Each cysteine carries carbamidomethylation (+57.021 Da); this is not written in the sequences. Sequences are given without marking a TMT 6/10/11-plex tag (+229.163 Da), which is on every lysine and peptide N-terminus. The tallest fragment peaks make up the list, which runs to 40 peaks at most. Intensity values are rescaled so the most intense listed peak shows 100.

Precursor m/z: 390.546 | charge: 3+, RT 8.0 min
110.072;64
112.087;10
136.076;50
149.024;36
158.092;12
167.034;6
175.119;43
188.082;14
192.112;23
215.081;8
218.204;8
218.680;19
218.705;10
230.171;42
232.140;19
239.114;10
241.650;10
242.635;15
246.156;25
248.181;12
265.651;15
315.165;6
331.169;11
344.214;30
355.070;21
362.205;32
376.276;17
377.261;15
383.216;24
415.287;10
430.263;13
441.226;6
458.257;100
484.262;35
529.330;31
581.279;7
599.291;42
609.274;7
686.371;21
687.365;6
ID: NNIDTHAR
P(correct): 99%
Other contenders: nothing close
PTMs: only the fixed ones
Elemental formula: C45[13C]4H81N16[15N]O16
Theoretical neutral mass: 1168.6152 Da
Share of listed intensity explained: 59%
Backbone bonds with an ion: 7 of 7
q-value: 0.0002
Source protein: Nardilysin (Nrdc, P47245)
Species: Rattus norvegicus
Observed mass: 1168.616 Da
Explained peaks: 175.12 -> y1, 246.16 -> y2, 383.22 -> y3, 192.11 -> y3(2+), 484.26 -> y4, 242.64 -> y4(2+), 599.29 -> y5, 344.21 -> b1, 458.26 -> b2, 686.37 -> b4, 158.09 -> y1-NH3, 581.28 -> y5-H2O, 441.23 -> b2-NH3, 430.26 -> a2, 239.11 -> internal TH, 110.07 -> immonium H, 112.09 -> immonium R-NH3, 230.17 -> whole tag

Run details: The sample was obtained from Rattus norvegicus. Digestion: trypsin. Instrument and fragmentation method: Q Exactive HF, HCD.